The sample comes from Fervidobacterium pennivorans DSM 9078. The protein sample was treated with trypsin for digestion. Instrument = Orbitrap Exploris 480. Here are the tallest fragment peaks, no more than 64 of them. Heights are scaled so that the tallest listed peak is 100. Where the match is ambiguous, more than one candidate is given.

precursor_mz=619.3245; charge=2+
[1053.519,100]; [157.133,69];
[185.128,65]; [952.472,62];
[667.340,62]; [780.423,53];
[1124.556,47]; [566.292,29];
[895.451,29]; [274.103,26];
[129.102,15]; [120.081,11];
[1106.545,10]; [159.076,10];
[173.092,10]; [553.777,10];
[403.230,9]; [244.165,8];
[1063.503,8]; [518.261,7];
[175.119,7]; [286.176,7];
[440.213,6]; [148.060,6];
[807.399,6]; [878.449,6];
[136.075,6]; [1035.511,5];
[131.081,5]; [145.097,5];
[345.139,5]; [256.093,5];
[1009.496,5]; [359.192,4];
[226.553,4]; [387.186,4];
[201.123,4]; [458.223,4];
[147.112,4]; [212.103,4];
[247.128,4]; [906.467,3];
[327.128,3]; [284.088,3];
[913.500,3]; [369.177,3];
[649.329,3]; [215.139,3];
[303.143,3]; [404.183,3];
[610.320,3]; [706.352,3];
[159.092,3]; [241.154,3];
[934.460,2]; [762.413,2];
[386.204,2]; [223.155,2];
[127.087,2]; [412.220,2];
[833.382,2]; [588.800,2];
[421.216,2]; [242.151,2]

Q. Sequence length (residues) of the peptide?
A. 11 residues.

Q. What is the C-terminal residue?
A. E = glutamate.

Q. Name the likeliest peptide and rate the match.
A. IATGDLTYRVE
Estimated probability: 99%

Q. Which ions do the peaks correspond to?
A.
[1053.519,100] y9; [157.133,69] a2;
[185.128,65] b2; [952.472,62] y8;
[667.340,62] y5; [780.423,53] y6;
[1124.556,47] y10; [566.292,29] y4;
[895.451,29] y7; [274.103,26] internal TGD;
[129.102,15] ?; [120.081,11] ?;
[1106.545,10] y10-H2O; [159.076,10] internal TG;
[173.092,10] internal AT; [553.777,10] y10-H2O²⁺;
[403.230,9] y3; [244.165,8] ?;
[1063.503,8] ?; [518.261,7] y9-H2O²⁺;
[175.119,7] ?; [286.176,7] b3;
[440.213,6] b5-H2O; [148.060,6] y1;
[807.399,6] ?; [878.449,6] ?;
[136.075,6] imm(Y); [1035.511,5] y9-H2O;
[131.081,5] internal TG-CO; [145.097,5] internal AT-CO;
[345.139,5] internal ATGD; [256.093,5] internal TGD-H2O;
[1009.496,5] ?; [359.192,4] ?;
[226.553,4] ?; [387.186,4] internal TGDL;
[201.123,4] ?; [458.223,4] b5;
[147.112,4] ?; [212.103,4] ?;
[247.128,4] y2; [906.467,3] ?;
[327.128,3] ?; [284.088,3] ?;
[913.500,3] ?; [369.177,3] ?;
[649.329,3] y5-H2O; [215.139,3] internal LT;
[303.143,3] ?; [404.183,3] ?;
[610.320,3] p-H2O²⁺; [706.352,3] ?;
[159.092,3] ?; [241.154,3] ?;
[934.460,2] y8-H2O; [762.413,2] y6-H2O;
[386.204,2] y3-NH3; [223.155,2] ?;
[127.087,2] ?; [412.220,2] ?;
[833.382,2] ?; [588.800,2] ?;
[421.216,2] internal TYR; [242.151,2] ?

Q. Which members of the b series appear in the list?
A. b2, b3 and b5.

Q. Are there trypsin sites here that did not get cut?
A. Cleavage was missed after R9, for a total of 1.

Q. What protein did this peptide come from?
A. Methyl-accepting chemotaxis protein (Ferpe_1352, H9UD36), residues 233 to 243.